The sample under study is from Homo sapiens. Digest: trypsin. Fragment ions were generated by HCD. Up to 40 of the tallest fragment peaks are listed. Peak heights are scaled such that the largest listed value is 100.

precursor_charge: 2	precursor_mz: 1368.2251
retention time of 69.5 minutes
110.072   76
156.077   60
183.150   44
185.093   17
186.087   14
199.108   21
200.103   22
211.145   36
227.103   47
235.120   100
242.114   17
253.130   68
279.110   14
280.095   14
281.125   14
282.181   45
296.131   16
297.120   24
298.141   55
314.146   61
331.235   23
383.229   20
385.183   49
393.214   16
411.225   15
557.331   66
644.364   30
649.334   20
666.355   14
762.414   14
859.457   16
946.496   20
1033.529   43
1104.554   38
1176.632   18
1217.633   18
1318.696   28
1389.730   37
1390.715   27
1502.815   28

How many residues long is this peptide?
The peptide has 27 residues.

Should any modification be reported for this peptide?
No modifications to list.

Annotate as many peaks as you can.
y3 +AIK 331.235
y5 +PE 557.331
y6 +S 644.364
y8 +SQ 859.457
y9 +S 946.496
y10 +S 1033.529
y11 +A 1104.554
y12 +L 1217.633
y13 +T 1318.696
y14 +A 1389.730
y15 +L 1502.815
b2 +NA 186.087
b3 +Q 314.146
b4 +A 385.183
b7 +PLA 666.355
b3-H2O 296.131
b3-NH3 297.120
b7-NH3 649.334
b8-NH3 762.414
int PL-CO 183.150
int SP 185.093
int PE-CO 199.108
int AQ 200.103
int PL 211.145
int PE 227.103
int APL 282.181
int PEA 298.141
int PEAI 411.225
imm H 110.072

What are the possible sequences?
  NAQAPLALTESHLATLASSSQSPEAIK, probability 90%

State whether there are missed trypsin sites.
No.

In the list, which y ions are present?
y3, y5, y6, y8, y9, y10, y11, y12, y13, y14 and y15.

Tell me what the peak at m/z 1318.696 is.
The m/z 1318.696 peak is y13, meaning the last 13 residues (TLASSSQSPEAIK), charge 1+.

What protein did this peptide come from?
Dual E2 ubiquitin-conjugating enzyme/E3 ubiquitin-protein ligase BIRC6 (BIRC6, Q9NR09), residues 3598 to 3624.